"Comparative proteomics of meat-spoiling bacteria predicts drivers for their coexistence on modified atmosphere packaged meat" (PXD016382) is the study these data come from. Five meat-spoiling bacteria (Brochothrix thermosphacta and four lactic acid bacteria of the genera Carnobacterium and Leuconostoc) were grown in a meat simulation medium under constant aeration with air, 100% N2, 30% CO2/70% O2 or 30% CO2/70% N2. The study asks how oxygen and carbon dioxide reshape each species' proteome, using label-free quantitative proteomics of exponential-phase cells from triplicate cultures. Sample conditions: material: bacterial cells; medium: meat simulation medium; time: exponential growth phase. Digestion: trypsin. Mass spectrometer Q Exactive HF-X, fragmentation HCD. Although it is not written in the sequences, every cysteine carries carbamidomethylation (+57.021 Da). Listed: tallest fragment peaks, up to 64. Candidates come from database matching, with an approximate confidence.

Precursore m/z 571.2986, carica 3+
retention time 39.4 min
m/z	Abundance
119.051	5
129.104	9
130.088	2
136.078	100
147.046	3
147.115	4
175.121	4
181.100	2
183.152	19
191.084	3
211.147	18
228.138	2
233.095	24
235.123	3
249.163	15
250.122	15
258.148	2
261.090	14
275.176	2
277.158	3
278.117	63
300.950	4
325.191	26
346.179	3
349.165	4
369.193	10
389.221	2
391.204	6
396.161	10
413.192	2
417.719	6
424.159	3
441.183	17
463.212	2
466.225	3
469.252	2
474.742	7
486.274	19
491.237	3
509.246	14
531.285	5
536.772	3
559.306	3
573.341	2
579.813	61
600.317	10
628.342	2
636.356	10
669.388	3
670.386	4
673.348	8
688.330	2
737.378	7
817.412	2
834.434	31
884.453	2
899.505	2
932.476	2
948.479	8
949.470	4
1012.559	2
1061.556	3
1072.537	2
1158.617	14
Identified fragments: 147.115 -> y1 | 275.176 -> y2 | 389.221 -> y3 | 486.274 -> y4 | 600.317 -> y5 | 737.378 -> y6 | 369.193 -> y6++ | 834.434 -> y7 | 417.719 -> y7++ | 948.479 -> y8 | 474.742 -> y8++ | 1061.556 -> y9 | 531.285 -> y9++ | 1158.617 -> y10 | 579.813 -> y10++ | 636.356 -> y11++ | 278.117 -> b2 | 441.183 -> b3 | 129.104 -> y1-H2O | 130.088 -> y1-NH3 | 258.148 -> y2-NH3 | 469.252 -> y4-NH3 | 817.412 -> y7-NH3 | 466.225 -> y8-NH3++ | 261.090 -> b2-NH3 | 424.159 -> b3-NH3 | 250.122 -> a2 | 413.192 -> a3 | 183.152 -> IP-CO internal | 211.147 -> IP internal | 228.138 -> LN internal | 235.123 -> PH internal | 249.163 -> YI-CO internal | 277.158 -> YI internal | 325.191 -> PLN internal | 349.165 -> NPH internal | 391.204 -> NYI internal | 463.212 -> NPHN internal | 559.306 -> PLNPH internal | 673.348 -> PLNPHN internal | 688.330 -> PHNPNQ internal | 136.078 -> immonium Y
Proposed peptide: YNYIPLNPHNPNQK
Conf.: 99%
Runners-up: nothing close
Modified residues: none | Precursor mass error: +15.3 ppm | Cleavages seen: 12 of 13 | Taxon: Brochothrix thermosphacta | Precursor neutral mass: 1710.874 Da | Order taken from the database: Y1-N2